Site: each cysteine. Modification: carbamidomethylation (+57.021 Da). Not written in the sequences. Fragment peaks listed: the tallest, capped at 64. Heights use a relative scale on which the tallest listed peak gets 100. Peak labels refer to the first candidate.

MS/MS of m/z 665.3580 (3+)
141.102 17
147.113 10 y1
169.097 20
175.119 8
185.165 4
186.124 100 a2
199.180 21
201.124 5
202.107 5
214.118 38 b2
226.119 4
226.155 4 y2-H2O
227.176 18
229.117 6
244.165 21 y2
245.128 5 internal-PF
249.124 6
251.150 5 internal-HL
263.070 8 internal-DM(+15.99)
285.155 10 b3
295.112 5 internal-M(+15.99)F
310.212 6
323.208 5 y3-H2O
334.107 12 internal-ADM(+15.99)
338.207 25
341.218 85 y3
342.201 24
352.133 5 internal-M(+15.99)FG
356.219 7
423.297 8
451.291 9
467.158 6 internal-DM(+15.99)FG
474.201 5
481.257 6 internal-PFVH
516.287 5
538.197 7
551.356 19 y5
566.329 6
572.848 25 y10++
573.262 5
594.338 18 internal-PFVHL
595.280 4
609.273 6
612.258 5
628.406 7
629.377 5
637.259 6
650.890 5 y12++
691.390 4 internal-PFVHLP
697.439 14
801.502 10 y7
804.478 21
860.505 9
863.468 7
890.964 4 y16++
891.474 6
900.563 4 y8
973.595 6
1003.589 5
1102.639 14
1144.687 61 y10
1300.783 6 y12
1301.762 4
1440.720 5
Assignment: NVADM(+15.99)FGVPFVHLPIPPK
Match probability: 99%
Could also be: none
Chemical formula: C95H144N22O23S
Mass error: +1.3 ppm
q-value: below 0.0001
Protein match: ACT domain-containing protein (Esi_0019_0004, D8LH40)
Protein positions: 180-197
Precursor neutral mass: 1993.052 Da

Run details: The sample was sourced from Ectocarpus siliculosus. Sample details: strain: Ec32; material: histones from isolated nuclei; extract: acid-extracted histones, SDS-PAGE gel band, protease digest. Digestion: trypsin. How were the spectra acquired? On Q Exactive HF-X, using HCD.